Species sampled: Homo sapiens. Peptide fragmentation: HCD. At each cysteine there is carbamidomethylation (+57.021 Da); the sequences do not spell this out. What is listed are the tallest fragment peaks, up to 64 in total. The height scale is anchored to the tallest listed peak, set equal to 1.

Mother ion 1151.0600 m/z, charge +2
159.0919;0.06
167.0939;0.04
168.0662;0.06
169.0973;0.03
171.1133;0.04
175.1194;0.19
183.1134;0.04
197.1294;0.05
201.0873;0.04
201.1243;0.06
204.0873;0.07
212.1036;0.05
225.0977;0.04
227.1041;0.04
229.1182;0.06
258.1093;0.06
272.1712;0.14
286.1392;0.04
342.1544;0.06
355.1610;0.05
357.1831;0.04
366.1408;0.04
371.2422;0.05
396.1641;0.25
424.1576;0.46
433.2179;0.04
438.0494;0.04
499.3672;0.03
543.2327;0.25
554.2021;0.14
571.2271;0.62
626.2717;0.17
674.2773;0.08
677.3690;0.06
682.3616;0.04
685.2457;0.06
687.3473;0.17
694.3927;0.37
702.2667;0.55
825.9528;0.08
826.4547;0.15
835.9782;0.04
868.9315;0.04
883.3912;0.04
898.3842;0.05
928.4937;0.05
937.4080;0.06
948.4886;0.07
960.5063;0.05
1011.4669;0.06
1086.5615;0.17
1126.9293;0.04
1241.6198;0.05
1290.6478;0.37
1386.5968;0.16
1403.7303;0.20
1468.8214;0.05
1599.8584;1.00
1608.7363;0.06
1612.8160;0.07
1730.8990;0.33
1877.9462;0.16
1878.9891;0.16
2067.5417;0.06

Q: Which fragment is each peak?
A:
y1+ +R	175.1194
y2+ +P	272.1712
y3+ +V	371.2422
y6+ +PPE	694.3927
y8+ +YA	928.4937
y10+ +GT	1086.5615
y12+ +GF	1290.6478
y13+ +L	1403.7303
y15+ +PV	1599.8584
y16+ +M	1730.8990
y17+ +F	1877.9462
b4+	424.1576
b5+ +F	571.2271
b6+ +M	702.2667
b8+ +PV	898.3842
b9+ +L	1011.4669
y6-NH3+	677.3690
b5-NH3+	554.2021
b6-NH3+	685.2457
a4+	396.1641
a5+	543.2327
a6+	674.2773
internal AP	169.0973
internal LG	171.1133
internal PV	197.1294
internal EV-CO	201.1243
internal PE	227.1041
internal EV	229.1182
internal GHF	342.1544

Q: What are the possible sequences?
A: NDGHFMPVLGFGTYAPPEVPR - high